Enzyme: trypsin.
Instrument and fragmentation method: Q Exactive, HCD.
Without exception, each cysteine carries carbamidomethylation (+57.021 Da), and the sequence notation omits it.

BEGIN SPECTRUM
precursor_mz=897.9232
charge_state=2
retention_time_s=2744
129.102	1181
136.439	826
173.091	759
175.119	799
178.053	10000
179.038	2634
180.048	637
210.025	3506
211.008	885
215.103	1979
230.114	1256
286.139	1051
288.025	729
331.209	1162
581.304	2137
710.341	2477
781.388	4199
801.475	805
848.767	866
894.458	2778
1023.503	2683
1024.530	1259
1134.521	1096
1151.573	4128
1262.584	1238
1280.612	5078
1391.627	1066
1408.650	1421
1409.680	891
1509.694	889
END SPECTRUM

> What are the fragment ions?
175.119 y1, 331.209 y3, 581.304 y5, 710.341 y6, 781.388 y7, 894.458 y8, 1023.503 y9, 1151.573 y10, 1280.612 y11, 1408.650 y12, 1509.694 y13, 215.103 b2, 286.139 b3, 1134.521 y10-NH3, 1262.584 y11-H2O, 1391.627 y12-NH3, 173.091 int(AT), 230.114 int(TQ)

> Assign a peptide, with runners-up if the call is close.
{"VDATQEQELAESYGVR": "strong, 90%"}

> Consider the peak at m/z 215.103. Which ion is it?
Ion b2 is the peak at m/z 215.103: the first 2 residues (VD), charge 1+.

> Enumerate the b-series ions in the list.
b2 and b3.